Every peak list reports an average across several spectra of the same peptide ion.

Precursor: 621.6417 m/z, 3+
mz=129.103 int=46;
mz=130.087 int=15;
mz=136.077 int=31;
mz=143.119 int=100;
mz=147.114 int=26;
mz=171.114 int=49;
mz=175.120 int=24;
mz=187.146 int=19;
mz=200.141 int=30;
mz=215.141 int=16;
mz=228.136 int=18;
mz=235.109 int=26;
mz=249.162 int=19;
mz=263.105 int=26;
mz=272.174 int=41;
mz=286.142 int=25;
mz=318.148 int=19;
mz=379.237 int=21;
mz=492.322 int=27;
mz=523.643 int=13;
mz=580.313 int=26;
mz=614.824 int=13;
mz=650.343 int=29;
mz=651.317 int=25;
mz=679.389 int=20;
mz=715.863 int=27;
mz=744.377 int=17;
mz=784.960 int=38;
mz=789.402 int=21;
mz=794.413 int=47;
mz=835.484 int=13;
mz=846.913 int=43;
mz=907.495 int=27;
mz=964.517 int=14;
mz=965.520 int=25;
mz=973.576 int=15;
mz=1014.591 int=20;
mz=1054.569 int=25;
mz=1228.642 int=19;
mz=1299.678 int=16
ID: AVDFMASSQAFREYLK, 90%
Elemental formula: C84H127N21O25S; Monoisotopic mass: 1861.9033 Da; Intensity explained: 50%; Taxon: Escherichia coli; Order not fixed by the main ion series: A1-V2, Q9-L15
Fragment assignments:
  143.119 a_2
  171.114 b_2
  129.103 y_1-H2O
  846.913 y_14^2
  136.077 imm Y
  650.343 y_11^2
  715.863 y_12^2
  263.105 DF internal
  147.114 y_1
  235.109 DF-CO internal
  286.142 b_3
  1054.569 y_8
  789.402 y_13^2
  1228.642 y_10
  1299.678 y_11
  130.087 y_1-NH3
  614.824 y_10^2

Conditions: In terms of species, the sample is from Escherichia coli. The experiment used HCD for fragmentation.